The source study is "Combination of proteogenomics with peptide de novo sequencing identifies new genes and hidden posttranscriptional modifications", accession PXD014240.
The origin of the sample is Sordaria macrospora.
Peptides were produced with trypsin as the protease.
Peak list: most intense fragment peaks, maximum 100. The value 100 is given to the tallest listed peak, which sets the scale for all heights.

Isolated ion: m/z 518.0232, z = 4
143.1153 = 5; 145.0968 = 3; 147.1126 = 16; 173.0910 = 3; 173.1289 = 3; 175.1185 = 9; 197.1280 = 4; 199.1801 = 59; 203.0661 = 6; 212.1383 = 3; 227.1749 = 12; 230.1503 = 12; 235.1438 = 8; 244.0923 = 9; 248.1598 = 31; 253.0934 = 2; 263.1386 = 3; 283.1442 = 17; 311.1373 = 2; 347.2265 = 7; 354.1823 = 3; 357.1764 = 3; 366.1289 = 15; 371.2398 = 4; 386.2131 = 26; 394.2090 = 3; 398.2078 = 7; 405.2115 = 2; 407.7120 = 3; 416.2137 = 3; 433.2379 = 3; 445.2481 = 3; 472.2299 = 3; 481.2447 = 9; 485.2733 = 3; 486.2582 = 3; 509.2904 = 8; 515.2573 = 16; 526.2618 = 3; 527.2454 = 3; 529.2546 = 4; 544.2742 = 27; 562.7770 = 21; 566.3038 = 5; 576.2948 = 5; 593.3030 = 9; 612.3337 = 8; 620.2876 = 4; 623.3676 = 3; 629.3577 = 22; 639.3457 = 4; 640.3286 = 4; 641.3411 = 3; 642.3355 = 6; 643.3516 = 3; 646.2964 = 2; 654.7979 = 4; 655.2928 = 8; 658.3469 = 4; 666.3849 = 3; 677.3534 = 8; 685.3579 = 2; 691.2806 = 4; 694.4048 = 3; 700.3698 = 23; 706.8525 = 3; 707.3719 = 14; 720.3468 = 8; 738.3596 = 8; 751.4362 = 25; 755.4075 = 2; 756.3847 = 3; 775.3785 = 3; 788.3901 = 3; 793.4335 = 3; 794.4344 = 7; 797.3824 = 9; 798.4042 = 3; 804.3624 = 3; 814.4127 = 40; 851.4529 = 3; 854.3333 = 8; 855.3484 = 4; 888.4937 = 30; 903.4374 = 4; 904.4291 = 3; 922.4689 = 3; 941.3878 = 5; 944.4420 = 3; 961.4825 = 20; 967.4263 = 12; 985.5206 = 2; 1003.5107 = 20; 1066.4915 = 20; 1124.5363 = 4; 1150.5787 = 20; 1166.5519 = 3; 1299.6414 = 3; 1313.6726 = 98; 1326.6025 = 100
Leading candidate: ATKDQIVYFDHGAYLVTK - 99%
Modified residues: none
Elemental formula: C96H145N23O28
Theoretical neutral mass: 2068.0629 Da
Matched intensity: 33%
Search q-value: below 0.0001
From protein: Rhamnogalacturonase A/B/Epimerase-like pectate lyase domain-containing protein (SMACR_09511, A0A8S8ZC93)
Residues: 609-626
Order taken from the database: A1-T2, K3-D4, Y14-L15
What each peak is:
147.1126,y1
248.1598,y2
347.2265,y3
623.3676,y5
694.4048,y6
751.4362,y7
888.4937,y8
1003.5107,y9
1150.5787,y10
1313.6726,y11
706.8525,y12++
173.0910,b2
416.2137,b4
544.2742,b5
230.1503,y2-H2O
985.5206,y9-H2O
398.2078,b4-H2O
526.2618,b5-H2O
527.2454,b5-NH3
639.3457,b6-H2O
640.3286,b6-NH3
145.0968,a2
357.1764,internal-DQI
405.2115,internal-GAYL
485.2733,internal-KDQI